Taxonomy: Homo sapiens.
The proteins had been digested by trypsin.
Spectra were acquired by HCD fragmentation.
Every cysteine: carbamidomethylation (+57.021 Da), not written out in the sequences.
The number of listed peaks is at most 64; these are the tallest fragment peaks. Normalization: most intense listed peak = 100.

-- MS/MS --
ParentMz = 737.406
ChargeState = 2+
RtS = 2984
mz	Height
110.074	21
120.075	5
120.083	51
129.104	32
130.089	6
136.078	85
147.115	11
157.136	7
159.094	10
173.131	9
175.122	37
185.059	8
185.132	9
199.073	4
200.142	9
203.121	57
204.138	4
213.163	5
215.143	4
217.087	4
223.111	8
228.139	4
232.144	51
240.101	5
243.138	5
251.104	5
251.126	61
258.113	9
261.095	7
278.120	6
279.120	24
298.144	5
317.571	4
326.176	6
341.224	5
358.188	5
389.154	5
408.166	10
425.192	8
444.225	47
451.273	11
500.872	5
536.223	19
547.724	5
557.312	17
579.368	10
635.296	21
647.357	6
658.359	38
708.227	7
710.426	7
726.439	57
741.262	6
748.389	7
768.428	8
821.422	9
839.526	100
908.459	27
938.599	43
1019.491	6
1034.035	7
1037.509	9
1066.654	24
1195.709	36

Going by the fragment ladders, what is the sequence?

The precursor ion at m/z 737.406 carries charge 2+, so its neutral mass is 1472.797 Da.

Reading from the C-terminal end, the y series starts at water plus a proton (19.018):
y1 175.122: +156.104 = R
y3 451.273: +276.151 = tentatively L/I + Y, order unknown
y4 579.368: +128.095 = K
y5 726.439: +147.071 = F
y6 839.526: +113.087 = L/I
y7 938.599: +99.073 = V
y8 1066.654: +128.055 = Q
y9 1195.709: +129.055 = E
Intact peptide (MH+) less the final y ion: 278.10 = tentatively D + Y, or F + M, or M + M(+15.99), order unknown

Reading the b ions from the N-terminus, with a proton (1.007) as the start:
b2 279.120: +278.113 = tentatively F + M, order unknown
b3 408.166: +129.046 = E
b4 536.223: +128.057 = Q
b5 635.296: +99.073 = V
b6 748.389: +113.093 = L/I

These singly charged ions give only part of the sequence: [278.113 Da]EQVLFK[276.151 Da]R. Each L may be isoleucine.

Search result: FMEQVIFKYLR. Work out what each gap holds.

278.113 = FM (calculated 278.109)
276.151 = YL (calculated 276.147)
The whole peptide comes to 1472.785 Da, against 1472.797 measured.

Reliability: very strong, 99%
Fragment assignments:
120.08 immonium F
136.08 immonium Y
175.12 y_1
200.14 int(QV-CO)
213.16 int(VI)
228.14 int(QV)
240.10 int(EQ-H2O)
251.13 a_2
258.11 int(EQ)
261.10 int(ME)
279.12 b_2
341.22 int(QVI)
389.15 int(MEQ)
408.17 b_3
451.27 y_3
536.22 b_4
579.37 y_4
635.30 b_5
726.44 y_5
748.39 b_6
839.53 y_6
938.60 y_7
1066.65 y_8
1195.71 y_9